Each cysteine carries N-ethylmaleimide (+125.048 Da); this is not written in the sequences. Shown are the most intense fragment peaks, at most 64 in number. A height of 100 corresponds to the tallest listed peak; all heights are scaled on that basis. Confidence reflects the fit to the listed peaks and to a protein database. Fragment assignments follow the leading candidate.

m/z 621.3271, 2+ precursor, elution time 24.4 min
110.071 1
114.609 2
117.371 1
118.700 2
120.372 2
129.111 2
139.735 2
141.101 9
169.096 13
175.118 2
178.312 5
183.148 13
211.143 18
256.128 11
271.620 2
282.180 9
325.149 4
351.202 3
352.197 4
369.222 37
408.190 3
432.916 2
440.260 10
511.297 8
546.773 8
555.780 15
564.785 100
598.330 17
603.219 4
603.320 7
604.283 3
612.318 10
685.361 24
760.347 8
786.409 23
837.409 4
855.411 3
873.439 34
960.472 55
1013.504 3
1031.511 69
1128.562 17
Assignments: 141.101 (int. PA-CO), 169.096 (int. PA), 175.118 (y1), 183.148 (a2), 211.143 (b2), 256.128 (int. PAS), 282.180 (b3), 351.202 (b4-H2O), 352.197 (y3-NH3), 369.222 (y3), 440.260 (y4), 511.297 (y5), 555.780 (y12-H2O++), 564.785 (y12++), 598.330 (y6), 612.318 (prec-H2O++), 685.361 (y7), 786.409 (y8), 855.411 (b10-H2O), 960.472 (y10), 1013.504 (y11-H2O), 1031.511 (y11), 1128.562 (y12)
Likeliest peptide: LPASSTSSAAPPR
Match probability: 99%
Other candidates: none
Modifications: none
Calculated mass: 1240.6412 Da
Bonds covered: 10 of 12
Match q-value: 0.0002
Protein match: TKL/TKL-ccin protein kinase (FGENESH: predicted gene_7.142, A0A0K3CL12)
Species: Rhodotorula toruloides
Observed mass: 1240.640 Da
Stretches of unproven order: none

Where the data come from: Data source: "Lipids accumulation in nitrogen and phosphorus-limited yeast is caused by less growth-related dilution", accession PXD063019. Organisms in this study: Yarrowia lipolytica and Rhodotorula toruloides. Recorded for this sample: strain: IFO0880; material: cells; method: label-free data-dependent acquisition, Orbitrap Fusion Lumos. Protein digestion was performed with trypsin. Note that fragmentation was by HCD.